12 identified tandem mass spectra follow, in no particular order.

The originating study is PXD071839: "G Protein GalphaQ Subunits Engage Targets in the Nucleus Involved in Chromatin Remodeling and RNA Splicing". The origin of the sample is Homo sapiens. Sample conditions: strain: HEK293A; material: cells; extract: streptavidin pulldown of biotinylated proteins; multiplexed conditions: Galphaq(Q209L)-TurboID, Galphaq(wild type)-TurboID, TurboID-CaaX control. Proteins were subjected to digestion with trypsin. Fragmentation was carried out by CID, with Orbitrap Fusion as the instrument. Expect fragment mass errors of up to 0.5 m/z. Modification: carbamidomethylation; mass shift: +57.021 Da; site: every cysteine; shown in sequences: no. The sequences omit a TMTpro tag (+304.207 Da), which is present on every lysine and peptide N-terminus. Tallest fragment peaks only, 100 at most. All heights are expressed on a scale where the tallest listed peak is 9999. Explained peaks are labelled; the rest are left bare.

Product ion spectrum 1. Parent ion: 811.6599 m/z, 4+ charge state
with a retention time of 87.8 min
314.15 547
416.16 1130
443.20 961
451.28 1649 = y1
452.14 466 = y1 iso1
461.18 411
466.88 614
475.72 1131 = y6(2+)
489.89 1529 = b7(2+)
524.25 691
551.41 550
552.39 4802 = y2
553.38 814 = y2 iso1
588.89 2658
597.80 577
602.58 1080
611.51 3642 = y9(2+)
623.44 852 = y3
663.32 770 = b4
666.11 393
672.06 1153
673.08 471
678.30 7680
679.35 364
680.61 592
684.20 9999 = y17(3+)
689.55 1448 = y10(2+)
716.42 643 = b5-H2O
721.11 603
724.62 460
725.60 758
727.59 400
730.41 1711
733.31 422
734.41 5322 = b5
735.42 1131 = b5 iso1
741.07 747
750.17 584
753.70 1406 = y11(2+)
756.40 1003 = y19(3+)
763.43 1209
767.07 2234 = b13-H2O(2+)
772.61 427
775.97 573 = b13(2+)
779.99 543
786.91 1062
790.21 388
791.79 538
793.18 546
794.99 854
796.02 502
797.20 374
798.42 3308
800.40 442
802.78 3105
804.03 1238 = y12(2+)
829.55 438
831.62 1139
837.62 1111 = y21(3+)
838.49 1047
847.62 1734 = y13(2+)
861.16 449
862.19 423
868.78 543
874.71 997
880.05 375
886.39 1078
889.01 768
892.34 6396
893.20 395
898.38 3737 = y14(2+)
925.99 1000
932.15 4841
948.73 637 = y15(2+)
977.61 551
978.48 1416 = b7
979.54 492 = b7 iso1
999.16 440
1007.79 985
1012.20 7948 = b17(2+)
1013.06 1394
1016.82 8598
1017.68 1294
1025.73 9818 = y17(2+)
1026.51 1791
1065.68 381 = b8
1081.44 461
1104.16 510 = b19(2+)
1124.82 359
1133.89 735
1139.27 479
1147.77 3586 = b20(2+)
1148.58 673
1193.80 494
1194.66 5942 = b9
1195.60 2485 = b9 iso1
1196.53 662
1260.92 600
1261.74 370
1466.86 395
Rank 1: GEGDAPFSEPGTTSTQRPSSPETATK
Estimated confidence: 99%
Also possible: nothing close
Source protein: Serine/arginine repetitive matrix protein 2 (SRRM2, Q9UQ35)
Precursor neutral mass: 3242.610 Da

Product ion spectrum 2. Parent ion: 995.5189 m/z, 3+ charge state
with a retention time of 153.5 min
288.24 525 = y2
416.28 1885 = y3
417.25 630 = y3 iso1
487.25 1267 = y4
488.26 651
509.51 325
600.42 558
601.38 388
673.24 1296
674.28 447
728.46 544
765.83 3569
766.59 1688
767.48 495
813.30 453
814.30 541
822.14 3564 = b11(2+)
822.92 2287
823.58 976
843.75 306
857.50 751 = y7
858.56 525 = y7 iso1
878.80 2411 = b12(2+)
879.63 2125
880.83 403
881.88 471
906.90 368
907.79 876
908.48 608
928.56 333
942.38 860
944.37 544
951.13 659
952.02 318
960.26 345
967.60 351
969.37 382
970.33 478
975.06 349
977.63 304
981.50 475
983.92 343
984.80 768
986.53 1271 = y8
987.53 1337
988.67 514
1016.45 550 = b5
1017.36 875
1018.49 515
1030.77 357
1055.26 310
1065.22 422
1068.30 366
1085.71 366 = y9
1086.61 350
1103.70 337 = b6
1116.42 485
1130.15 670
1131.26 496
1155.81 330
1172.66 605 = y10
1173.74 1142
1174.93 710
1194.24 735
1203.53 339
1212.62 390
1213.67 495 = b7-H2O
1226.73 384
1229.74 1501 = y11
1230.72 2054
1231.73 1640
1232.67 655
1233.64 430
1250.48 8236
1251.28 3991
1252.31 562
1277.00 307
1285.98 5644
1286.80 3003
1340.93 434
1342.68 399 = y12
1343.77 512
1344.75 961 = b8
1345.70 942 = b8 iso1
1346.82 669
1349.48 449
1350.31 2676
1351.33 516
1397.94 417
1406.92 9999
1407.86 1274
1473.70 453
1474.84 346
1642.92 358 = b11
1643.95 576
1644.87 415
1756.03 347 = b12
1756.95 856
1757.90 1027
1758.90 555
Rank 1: YCM(+15.99)QLSQIQGLIGSVEEQLAQLR
Estimated confidence: 99%
Also possible: nothing close
Source protein: Keratin, type I cytoskeletal 16 (KRT16, P08779)
Precursor neutral mass: 2983.535 Da

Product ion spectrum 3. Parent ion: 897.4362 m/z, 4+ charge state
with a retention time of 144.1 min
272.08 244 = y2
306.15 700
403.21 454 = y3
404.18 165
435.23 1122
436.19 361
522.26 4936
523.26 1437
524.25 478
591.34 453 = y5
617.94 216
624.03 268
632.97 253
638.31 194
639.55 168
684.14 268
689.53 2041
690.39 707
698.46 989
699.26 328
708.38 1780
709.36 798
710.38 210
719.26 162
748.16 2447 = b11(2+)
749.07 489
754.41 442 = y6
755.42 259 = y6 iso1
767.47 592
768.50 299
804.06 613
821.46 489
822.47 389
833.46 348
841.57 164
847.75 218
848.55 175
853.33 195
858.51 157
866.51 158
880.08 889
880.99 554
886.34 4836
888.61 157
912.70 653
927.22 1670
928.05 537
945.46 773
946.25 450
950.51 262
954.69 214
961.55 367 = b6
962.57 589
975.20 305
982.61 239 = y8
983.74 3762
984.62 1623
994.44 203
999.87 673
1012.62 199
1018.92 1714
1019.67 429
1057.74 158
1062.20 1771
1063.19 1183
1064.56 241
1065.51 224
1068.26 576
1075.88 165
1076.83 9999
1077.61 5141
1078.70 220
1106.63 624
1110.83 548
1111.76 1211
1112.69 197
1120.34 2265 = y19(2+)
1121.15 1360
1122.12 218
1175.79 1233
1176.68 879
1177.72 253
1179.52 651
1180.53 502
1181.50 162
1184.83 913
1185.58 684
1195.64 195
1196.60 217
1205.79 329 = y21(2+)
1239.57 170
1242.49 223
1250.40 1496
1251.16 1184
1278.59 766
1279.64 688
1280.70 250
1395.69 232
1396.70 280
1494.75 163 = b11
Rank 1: VAEDLESEGLM(+15.99)AEEVQAVQQQEVYGMMPR
Estimated confidence: 90%
Also possible: nothing close
Source protein: Spectrin alpha chain, non-erythrocytic 1 (SPTAN1, Q13813)
Precursor neutral mass: 3585.716 Da

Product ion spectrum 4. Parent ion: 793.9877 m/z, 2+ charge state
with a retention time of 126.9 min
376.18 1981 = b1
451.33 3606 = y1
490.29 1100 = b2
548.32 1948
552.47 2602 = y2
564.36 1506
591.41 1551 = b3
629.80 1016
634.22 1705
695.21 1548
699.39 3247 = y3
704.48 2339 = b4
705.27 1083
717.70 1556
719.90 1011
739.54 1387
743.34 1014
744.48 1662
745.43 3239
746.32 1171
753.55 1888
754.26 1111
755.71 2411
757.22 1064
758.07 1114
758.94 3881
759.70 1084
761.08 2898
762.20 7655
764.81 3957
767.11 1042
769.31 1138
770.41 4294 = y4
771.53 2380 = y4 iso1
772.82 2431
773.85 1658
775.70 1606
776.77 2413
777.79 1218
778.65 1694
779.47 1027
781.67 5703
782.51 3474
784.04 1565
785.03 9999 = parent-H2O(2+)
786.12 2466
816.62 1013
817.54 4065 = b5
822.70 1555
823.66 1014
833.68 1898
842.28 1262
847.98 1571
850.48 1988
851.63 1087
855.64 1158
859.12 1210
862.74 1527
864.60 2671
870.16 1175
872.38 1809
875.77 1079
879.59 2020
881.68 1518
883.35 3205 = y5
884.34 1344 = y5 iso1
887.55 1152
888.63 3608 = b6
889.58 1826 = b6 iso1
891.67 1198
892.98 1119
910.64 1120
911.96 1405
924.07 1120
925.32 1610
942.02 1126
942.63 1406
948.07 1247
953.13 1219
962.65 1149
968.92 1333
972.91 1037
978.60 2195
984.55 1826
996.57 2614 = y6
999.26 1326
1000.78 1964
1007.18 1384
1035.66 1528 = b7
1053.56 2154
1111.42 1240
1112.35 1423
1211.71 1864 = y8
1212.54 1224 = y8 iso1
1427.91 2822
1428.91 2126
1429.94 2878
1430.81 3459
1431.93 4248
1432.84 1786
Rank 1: ANTLIAFTK
Estimated confidence: 99%
Also possible: nothing close
Source protein: Mediator of RNA polymerase II transcription subunit 14 (MED14, O60244)
Precursor neutral mass: 1585.961 Da

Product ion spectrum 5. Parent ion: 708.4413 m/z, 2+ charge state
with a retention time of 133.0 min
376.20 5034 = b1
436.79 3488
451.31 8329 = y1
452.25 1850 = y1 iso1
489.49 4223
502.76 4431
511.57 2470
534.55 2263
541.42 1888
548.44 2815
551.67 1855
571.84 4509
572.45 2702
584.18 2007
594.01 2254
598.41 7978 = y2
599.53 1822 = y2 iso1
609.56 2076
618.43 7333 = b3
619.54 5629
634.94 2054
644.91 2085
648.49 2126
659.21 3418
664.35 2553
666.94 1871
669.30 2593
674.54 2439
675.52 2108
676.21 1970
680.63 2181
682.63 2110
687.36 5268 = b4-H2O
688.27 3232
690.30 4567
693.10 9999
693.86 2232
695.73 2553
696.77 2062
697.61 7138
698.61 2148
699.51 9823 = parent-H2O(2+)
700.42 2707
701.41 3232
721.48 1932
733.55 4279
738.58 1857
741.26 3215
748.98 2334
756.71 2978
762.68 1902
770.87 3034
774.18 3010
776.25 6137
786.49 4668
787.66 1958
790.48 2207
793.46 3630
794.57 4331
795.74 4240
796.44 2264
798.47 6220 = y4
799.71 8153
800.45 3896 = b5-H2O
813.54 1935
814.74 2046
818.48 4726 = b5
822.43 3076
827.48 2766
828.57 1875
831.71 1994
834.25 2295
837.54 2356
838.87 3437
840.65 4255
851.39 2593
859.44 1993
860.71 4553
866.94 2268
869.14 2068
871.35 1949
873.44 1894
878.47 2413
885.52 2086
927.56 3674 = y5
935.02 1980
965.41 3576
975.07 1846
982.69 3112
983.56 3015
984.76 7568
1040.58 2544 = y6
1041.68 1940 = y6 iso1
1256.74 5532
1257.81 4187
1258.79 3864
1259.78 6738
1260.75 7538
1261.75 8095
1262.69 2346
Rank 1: ALESIFK
Estimated confidence: 85%
Also possible: other (15%)
Source protein: Dedicator of cytokinesis protein 1 (DOCK1, Q14185)
Precursor neutral mass: 1414.868 Da

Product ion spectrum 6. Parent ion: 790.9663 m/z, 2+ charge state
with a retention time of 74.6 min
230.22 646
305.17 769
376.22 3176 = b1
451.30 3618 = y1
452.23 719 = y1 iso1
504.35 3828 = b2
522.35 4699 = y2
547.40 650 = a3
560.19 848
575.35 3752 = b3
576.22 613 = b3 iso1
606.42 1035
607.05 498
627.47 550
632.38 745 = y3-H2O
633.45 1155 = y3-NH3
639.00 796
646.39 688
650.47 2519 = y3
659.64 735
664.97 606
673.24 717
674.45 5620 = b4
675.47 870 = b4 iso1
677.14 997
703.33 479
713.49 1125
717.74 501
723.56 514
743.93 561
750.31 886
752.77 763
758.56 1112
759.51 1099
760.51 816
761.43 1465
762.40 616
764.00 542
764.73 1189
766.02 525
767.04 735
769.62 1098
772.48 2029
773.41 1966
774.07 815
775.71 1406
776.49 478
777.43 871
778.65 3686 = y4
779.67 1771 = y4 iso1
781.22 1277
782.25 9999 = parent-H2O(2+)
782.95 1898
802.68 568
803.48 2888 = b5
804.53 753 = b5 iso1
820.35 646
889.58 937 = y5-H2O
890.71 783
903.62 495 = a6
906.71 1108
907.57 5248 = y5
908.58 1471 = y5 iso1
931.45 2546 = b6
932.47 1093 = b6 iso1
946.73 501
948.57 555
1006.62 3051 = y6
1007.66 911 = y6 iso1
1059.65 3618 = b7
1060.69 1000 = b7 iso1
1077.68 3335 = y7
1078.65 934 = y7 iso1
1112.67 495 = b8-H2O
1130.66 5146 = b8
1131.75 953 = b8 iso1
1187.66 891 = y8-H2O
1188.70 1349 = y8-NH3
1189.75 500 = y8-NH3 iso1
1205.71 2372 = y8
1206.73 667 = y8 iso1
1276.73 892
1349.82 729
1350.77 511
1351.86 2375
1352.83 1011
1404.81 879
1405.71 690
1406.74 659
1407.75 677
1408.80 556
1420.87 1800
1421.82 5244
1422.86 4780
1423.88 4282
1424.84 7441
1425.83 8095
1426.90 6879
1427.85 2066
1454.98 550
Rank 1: AQAVEQQAK
Estimated confidence: 99%
Also possible: nothing close
Source protein: Nucleosome-remodeling factor subunit BPTF (BPTF, Q12830)
Precursor neutral mass: 1579.918 Da

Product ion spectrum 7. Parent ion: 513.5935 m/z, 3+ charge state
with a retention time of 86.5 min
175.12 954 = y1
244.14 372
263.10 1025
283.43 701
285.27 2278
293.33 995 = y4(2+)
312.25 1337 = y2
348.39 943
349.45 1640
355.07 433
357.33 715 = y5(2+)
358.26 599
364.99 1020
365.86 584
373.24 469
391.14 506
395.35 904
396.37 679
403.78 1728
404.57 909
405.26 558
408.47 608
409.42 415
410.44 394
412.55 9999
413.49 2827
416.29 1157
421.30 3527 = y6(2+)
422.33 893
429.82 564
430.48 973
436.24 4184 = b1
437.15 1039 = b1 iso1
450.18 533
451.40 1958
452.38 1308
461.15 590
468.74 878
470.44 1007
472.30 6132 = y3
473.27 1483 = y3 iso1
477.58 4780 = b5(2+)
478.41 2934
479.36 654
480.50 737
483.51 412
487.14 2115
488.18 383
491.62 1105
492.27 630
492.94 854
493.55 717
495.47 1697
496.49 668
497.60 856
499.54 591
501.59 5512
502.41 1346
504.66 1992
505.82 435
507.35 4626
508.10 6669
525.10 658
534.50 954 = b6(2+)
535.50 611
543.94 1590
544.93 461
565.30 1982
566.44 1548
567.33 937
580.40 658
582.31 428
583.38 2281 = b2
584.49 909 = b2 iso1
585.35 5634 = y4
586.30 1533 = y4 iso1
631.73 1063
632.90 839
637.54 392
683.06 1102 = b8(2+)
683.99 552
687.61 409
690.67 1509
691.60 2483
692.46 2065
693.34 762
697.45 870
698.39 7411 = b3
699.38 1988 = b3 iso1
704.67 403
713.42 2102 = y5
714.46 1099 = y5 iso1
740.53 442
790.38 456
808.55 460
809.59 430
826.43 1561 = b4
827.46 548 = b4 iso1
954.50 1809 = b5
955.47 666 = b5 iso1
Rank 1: MFDQQICHR
Estimated confidence: 99%
Also possible: nothing close
Source protein: A-kinase anchor protein 13 (AKAP13, Q12802)
Precursor neutral mass: 1537.759 Da

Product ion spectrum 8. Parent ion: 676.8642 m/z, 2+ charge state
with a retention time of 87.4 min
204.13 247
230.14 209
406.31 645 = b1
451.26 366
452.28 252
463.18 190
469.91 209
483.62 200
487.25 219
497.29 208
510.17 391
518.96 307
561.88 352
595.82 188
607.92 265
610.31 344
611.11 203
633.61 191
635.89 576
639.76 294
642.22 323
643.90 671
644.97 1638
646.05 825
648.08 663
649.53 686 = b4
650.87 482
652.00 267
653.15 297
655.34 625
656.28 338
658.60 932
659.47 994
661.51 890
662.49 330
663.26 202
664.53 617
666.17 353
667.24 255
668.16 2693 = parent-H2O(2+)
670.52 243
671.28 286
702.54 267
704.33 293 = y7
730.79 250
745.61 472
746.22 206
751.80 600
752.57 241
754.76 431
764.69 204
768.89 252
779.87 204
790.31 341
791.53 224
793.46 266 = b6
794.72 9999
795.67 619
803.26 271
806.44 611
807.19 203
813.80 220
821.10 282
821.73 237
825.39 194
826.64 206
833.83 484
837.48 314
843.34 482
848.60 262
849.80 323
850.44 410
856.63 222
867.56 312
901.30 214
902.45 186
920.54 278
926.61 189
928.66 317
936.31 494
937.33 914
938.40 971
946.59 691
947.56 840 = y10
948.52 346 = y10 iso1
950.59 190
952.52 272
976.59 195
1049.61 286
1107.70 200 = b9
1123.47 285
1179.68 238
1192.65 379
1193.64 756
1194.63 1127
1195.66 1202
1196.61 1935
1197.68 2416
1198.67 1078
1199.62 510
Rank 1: TGSVGSWGAAR
Estimated confidence: 90%
Also possible: nothing close
Source protein: Trinucleotide repeat-containing gene 6B protein (TNRC6B, Q9UPQ9)
Precursor neutral mass: 1351.714 Da

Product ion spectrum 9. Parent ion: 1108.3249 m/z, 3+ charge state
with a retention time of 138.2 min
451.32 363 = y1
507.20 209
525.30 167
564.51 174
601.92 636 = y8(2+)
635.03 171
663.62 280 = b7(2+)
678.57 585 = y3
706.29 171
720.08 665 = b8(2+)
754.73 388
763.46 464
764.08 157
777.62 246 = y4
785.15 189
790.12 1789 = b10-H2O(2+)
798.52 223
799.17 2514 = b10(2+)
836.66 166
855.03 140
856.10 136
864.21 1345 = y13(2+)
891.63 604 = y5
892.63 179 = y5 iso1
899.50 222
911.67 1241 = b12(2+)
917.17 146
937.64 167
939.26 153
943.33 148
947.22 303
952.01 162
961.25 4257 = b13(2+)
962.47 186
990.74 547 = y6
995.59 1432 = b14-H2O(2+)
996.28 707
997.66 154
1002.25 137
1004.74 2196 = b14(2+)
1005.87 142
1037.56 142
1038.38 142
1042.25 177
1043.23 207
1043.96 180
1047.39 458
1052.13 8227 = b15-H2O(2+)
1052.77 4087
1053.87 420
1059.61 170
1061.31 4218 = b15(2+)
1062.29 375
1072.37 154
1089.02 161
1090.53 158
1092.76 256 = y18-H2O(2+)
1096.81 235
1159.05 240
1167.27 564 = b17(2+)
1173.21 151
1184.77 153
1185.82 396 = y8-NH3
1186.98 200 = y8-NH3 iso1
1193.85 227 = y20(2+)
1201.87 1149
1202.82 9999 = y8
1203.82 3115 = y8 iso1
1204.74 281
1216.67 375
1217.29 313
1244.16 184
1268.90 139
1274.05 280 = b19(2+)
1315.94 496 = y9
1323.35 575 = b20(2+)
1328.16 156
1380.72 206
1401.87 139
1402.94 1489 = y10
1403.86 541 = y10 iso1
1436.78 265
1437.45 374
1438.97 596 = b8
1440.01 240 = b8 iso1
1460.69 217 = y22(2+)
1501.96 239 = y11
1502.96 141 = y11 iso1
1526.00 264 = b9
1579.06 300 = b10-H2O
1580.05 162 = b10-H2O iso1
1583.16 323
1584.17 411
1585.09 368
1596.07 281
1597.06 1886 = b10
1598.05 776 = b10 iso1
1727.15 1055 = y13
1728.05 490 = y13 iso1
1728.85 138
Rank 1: VKTPSFGISAPQVSIPDVNVNLK
Estimated confidence: 99%
Also possible: nothing close
Source protein: Neuroblast differentiation-associated protein AHNAK (AHNAK, Q09666)
Precursor neutral mass: 3321.953 Da

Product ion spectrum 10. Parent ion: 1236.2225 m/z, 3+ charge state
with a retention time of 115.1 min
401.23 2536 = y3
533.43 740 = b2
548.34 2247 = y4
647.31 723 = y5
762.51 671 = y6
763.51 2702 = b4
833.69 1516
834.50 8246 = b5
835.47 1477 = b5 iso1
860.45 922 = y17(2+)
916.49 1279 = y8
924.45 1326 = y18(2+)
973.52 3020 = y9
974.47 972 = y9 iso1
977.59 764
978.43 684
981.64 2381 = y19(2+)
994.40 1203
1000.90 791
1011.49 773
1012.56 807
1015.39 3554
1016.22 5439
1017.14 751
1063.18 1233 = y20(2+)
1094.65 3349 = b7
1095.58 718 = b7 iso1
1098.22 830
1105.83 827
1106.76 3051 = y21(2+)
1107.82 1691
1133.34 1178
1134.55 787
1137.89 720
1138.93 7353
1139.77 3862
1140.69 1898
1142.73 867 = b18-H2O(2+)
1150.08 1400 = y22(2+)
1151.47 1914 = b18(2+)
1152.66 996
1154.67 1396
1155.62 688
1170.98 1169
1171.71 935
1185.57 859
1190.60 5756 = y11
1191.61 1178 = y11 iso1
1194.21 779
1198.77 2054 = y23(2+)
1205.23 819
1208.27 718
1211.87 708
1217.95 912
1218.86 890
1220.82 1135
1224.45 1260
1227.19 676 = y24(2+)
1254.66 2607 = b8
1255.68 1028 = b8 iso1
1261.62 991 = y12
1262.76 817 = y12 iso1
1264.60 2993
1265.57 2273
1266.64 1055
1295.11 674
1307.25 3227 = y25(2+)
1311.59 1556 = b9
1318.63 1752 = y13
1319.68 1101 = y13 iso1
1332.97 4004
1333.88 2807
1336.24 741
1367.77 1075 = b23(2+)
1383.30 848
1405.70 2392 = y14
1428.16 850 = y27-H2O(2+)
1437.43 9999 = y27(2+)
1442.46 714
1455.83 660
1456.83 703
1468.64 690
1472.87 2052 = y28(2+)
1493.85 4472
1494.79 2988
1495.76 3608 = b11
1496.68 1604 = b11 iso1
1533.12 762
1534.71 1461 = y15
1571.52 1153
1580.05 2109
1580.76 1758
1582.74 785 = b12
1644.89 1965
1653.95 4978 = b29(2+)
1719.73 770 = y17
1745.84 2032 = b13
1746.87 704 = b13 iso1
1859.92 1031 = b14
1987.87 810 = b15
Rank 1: LDTEAPYCGPSSYNQGQESGAGCGPGDVFPER
Estimated confidence: 99%
Also possible: nothing close
Source protein: Keratinocyte proline-rich protein (KPRP, Q5T749)
Precursor neutral mass: 3705.646 Da

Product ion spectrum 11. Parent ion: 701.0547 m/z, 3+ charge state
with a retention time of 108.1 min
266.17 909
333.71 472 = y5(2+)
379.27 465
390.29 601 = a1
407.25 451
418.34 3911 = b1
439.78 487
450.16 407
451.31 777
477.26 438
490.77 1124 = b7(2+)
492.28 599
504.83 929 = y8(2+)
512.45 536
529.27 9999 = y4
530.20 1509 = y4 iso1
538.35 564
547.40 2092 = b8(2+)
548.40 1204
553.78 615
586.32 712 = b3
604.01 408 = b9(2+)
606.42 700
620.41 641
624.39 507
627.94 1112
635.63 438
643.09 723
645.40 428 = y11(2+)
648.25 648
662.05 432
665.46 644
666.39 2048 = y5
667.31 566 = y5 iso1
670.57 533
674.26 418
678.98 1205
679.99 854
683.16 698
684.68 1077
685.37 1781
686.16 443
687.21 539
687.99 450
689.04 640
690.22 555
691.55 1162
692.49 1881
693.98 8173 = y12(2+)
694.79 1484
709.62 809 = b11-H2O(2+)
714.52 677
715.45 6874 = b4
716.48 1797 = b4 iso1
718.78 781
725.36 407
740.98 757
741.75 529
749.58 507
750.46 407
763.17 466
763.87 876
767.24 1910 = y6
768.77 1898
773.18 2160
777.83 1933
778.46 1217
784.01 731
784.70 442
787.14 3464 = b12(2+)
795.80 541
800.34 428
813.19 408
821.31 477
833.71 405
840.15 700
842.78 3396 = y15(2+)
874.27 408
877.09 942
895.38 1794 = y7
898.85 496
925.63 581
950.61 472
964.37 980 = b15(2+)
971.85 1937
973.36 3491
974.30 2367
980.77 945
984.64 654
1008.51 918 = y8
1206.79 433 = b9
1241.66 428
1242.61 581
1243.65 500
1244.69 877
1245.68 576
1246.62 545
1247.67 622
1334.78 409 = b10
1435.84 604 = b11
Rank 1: LPAEPPALLQTHPPCR
Estimated confidence: 99%
Also possible: nothing close
Source protein: A-kinase anchor protein 1, mitochondrial (AKAP1, Q92667)
Precursor neutral mass: 2100.142 Da

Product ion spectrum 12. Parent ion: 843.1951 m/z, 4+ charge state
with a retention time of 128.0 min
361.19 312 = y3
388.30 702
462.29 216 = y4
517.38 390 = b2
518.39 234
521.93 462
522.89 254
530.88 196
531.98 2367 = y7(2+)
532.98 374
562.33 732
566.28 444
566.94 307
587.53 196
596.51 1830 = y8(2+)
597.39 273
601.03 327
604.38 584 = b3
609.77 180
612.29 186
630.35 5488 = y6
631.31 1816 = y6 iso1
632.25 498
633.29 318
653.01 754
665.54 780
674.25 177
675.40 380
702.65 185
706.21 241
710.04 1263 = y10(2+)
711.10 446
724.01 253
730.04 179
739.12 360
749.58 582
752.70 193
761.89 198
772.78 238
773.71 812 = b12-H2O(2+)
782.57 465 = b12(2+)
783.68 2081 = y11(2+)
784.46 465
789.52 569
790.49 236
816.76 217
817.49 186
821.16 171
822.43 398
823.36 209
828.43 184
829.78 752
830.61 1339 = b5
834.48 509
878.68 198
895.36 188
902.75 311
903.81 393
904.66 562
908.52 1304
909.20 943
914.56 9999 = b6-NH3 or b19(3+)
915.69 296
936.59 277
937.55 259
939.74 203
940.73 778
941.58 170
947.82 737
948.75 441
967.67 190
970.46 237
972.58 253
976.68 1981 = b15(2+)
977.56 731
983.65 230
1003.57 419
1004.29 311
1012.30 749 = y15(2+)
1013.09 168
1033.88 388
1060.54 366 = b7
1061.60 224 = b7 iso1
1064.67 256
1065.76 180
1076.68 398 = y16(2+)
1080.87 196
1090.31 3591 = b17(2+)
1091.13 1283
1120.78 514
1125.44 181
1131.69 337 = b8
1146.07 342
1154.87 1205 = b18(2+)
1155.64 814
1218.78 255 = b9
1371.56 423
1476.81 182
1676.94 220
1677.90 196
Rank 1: LVSPETEASEESLQFNLEKPATGER
Estimated confidence: 99%
Also possible: nothing close
Source protein: TP53-binding protein 1 (TP53BP1, Q12888)
Precursor neutral mass: 3368.751 Da